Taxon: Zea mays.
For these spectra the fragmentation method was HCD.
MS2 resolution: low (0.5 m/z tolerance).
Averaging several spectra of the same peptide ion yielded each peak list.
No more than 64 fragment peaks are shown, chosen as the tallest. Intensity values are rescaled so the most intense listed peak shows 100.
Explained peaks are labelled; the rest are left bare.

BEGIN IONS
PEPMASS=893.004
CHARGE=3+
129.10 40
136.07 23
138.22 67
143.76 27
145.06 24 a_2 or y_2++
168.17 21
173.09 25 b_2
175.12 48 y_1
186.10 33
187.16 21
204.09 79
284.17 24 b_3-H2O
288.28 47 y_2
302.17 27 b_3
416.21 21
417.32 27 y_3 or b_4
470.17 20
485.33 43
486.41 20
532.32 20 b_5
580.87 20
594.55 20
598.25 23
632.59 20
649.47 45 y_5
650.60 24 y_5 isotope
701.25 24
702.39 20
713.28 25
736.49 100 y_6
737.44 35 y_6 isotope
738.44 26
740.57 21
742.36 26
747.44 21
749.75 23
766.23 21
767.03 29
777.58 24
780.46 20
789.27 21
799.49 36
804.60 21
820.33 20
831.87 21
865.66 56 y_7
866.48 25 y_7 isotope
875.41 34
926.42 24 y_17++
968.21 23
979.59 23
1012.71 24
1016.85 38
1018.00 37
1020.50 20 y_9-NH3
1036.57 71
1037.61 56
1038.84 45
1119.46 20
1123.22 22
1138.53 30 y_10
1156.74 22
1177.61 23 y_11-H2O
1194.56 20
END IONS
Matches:
1) DGEDDFM(+15.99)HEM(+15.99)AGDGTGN(+0.98)ESTMEIR (secure)
PTMs: oxidation on M7, oxidation on M10 and deamidation on N17
Molecular formula: C104H157N29O48S3
Intensity explained: 32%
Order not fixed by the main ion series: D1-G2, F6-M7, H8-G14, T15-N17, T20-E22